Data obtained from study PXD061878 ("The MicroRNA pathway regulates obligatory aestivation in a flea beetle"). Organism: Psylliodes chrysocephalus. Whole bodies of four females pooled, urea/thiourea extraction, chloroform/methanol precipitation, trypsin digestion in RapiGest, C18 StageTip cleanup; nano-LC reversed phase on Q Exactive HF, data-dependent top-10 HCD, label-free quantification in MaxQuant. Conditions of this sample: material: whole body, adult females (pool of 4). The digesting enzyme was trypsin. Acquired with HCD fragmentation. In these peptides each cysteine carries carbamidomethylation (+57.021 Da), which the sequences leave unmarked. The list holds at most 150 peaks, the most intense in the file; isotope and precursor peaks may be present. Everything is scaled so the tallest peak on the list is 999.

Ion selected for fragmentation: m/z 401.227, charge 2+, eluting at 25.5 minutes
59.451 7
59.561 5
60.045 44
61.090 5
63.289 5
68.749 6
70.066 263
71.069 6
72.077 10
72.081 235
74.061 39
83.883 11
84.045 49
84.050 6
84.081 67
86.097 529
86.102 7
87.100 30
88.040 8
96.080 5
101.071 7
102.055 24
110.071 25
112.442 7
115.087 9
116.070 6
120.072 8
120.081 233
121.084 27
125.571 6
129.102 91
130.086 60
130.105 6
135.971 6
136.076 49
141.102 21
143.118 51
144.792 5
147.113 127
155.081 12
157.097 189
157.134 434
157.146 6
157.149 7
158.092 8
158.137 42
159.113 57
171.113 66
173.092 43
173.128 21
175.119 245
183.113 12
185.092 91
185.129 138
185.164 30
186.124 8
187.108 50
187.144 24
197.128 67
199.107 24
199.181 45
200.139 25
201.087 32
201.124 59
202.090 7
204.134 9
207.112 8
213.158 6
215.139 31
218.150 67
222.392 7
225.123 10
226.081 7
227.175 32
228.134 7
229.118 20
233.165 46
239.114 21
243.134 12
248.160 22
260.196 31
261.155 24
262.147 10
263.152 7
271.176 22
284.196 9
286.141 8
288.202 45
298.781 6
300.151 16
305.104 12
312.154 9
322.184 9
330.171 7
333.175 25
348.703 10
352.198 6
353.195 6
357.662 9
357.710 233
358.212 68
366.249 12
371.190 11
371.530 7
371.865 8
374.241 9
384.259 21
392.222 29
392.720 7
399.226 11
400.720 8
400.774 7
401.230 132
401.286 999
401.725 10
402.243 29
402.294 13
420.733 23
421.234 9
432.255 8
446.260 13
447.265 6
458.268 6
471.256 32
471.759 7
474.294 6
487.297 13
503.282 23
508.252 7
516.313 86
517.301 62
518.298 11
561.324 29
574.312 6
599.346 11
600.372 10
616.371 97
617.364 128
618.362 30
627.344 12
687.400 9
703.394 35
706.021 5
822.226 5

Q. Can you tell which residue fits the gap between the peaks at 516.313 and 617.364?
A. Peak-to-peak difference 101.051; matches threonine (T), residue mass 101.048.

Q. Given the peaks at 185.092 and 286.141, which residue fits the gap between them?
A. gap=101.049; residue=threonine (T); residue mass=101.048

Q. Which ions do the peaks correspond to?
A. y1 +R 175.12; y2 +L 288.20; y4 +DI 516.31; y5 +T 617.36; y6++ +P 357.71; b2 +SP 185.09; b3 +T 286.14; y1-NH3 158.09; y2-NH3 271.18; y3-NH3 384.26; y5-H2O 599.35; y6-H2O++ 348.70; a1 60.05; a2 157.10; precursor-H2O++ 392.22; imm. P 70.07; imm. T 74.06; imm. L/I 86.10; imm. D 88.04; imm. P iso1 71.07; imm. L/I iso1 87.10; y6++ iso1 358.21; precursor-H2O++ iso1 392.72; y5 iso1 618.36

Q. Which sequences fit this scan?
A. SPTDILR
Probability: 0.95
Competing matches: nothing close
Looks chimeric with: AIVALDAK/2 at m/z 400.75, with y1 147.11; b2 185.13; y2 218.15; b3 284.20; y3 333.18; y4 446.26; y5 517.30